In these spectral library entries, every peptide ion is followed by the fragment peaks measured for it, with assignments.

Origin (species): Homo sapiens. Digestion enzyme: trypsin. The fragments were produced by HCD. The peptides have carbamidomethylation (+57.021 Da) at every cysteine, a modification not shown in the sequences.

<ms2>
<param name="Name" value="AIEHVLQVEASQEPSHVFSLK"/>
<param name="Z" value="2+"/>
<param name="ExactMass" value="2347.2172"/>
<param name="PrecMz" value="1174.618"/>
<mz>550.298 914.508 451.230 791.440 1458.721 890.509 1798.926 663.381 1166.109 1557.783 494.297 1329.681 1019.553 1258.648 1434.727 1018.031 522.302 1685.871 1090.586 1165.609 1018.554 1686.843 1001.506 1092.553 347.229 593.367 1854.937 423.233 1043.553 1897.983 1668.825 110.071 267.108 1171.603 1101.572 927.966 1305.663 1045.016 1083.055 1036.518</mz>
<intensity>100 54 52 47 44 44 41 38 37 33 33 29 28 27 26 26 25 23 22 19 15 15 14 14 13 12 12 11 11 11 10 9 9 8 8 8 7 7 7 7</intensity>
<ann>"b5" "y8" "b4" "b7" "y13" "b8" "y16" "b6" "parent-NH3++" "y14" "y4" "y12" "b9" "y11" "b13" "y18++" "a5" "" "b10" "parent-H2O++" "" "" "b18++" "b20-H2O++" "y3" "y5" "b17" "a4" "y9" "y17" "y15-NH3" "imm. H" "internal EH" "y10" "b20++" "b17++" "" "b19++" "" "b19-NH3++"</ann>
</ms2>
Match confidence: firm

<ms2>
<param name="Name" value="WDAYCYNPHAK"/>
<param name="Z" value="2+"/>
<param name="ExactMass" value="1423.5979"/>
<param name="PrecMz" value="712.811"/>
<mz>889.400 1123.495 452.262 1052.460 302.113 729.366 373.148 285.087 1238.533 954.419 243.109 1068.513 235.119 1181.596 704.295 1067.497 356.124 566.304 953.419 218.150 434.252 328.127 355.208 1250.522 1197.566 508.218 659.843 856.927 526.735 562.257 539.392 706.360 226.082 207.111 680.306 1196.561 356.191 536.219 1180.583 199.181</mz>
<intensity>100 75 70 67 56 49 41 41 37 28 26 26 25 22 21 20 19 19 18 17 10 10 9 9 9 9 9 8 8 7 7 7 7 7 6 6 6 6 6 6</intensity>
<ann>"y7" "y9" "y4" "y8" "b2" "y6" "b3" "" "y10" "" "" "" "internal PH" "" "parent-NH3++" "" "" "y5" "" "y2" "y4-H2O" "" "y3" "" "" "a4" "" "" "y8++" "y9++" "" "" "" "" "" "" "" "b4" "" ""</ann>
</ms2>
Match confidence: firm

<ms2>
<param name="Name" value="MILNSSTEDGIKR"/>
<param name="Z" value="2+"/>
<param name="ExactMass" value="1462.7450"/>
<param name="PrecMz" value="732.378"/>
<mz>217.136 473.317 245.131 1219.618 172.115 992.483 175.118 905.464 1106.538 588.344 818.438 136.075 610.313 566.267 1089.518 601.802 666.856 994.514 906.453 228.132 1158.609 554.267 110.917 384.977 193.096 183.113 260.660 221.019 166.202 143.872 152.649 148.986 123.855</mz>
<intensity>100 52 43 35 32 31 29 24 24 18 17 16 9 8 8 7 6 6 6 5 5 5 5 5 4 4 4 4 3 3 3 3 3</intensity>
<ann>"a2" "y4" "b2" "y11" "" "" "y1" "y8" "y10" "y5" "y7" "" "y11++" "" "y10-NH3" "y11-NH3++" "y12++" "" "" "internal LN" "" "" "" "" "" "" "" "" "" "" "" "" ""</ann>
</ms2>
Match confidence: firm

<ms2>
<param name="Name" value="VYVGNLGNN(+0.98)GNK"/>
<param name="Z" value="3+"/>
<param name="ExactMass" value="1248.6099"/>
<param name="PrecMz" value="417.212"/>
<mz>235.144 136.076 263.139 129.103 318.178 604.269 159.059 433.204 547.247 271.140 533.272 475.287 147.113 645.395 155.081 315.134 130.087 187.054 143.118 173.093 530.222 226.119 172.072 488.254 120.081 302.150 516.247 261.156 305.182 133.086 401.239 389.180 245.187 362.208 234.146 301.173 325.151 587.238 239.150 244.074</mz>
<intensity>100 97 84 84 79 77 62 61 49 46 46 44 40 39 29 28 26 26 24 24 24 24 24 23 22 21 21 21 19 19 18 17 17 16 16 16 16 16 15 15</intensity>
<ann>"a2" "imm. Y" "b2" "y1-H2O" "y3" "y6" "" "y4" "y5" "internal VGN" "b5" "" "y1" "" "" "" "y1-NH3" "" "" "" "y5-NH3" "" "internal GN" "" "" "" "b5-NH3" "y2" "" "" "" "" "" "b3" "" "" "" "y6-NH3" "" ""</ann>
</ms2>
Match confidence: firm